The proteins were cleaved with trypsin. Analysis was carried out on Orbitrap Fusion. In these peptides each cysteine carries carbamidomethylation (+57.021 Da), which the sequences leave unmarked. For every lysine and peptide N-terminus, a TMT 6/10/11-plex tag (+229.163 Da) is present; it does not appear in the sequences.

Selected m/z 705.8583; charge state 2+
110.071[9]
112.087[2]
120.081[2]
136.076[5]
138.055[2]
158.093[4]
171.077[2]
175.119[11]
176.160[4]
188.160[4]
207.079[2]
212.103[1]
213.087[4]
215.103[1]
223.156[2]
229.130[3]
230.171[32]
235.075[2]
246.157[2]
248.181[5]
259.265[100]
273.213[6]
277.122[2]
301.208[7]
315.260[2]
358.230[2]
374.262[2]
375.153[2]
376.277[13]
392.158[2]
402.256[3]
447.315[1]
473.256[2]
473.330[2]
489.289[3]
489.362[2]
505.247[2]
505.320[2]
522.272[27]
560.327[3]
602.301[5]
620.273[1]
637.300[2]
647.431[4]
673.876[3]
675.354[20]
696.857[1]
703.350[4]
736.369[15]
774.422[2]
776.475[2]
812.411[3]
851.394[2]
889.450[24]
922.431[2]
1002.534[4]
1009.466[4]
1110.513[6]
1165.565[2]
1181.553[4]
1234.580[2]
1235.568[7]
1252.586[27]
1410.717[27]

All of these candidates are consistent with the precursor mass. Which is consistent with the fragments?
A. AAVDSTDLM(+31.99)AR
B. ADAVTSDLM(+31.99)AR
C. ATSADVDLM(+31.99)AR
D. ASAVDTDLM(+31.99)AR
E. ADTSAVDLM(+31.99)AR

C, namely ATSADVDLM(+31.99)AR. How many b and y ions match? 10 for A, 10 for B, 18 for C, 10 for D and 12 for E.

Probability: 0.90
Assigned peaks: y1 +R at 175.119; y2 +A at 246.157; y4 +LM(+31.99) at 522.272; y5 +D at 637.300; y6 +V at 736.369; y7 +D at 851.394; y8 +A at 922.431; y9 +S at 1009.466; y10 +T at 1110.513; b1 +A at 301.208; b2 +T at 402.256; b3 +S at 489.289; b4 +A at 560.327; b5 +D at 675.354; b6 +V at 774.422; b7 +D at 889.450; b8 +L at 1002.534; b9 +M(+31.99) at 1165.565; y1-NH3 at 158.093; y2-NH3 at 229.130; y3-NH3 at 392.158; y4-NH3 at 505.247; y5-NH3 at 620.273; a1 at 273.213; a2 at 374.262; prec-H2O^2 at 696.857; prec at 1410.717; internal-TSAD at 375.153; immonium R-NH3 at 112.087; cleaved tag at 230.171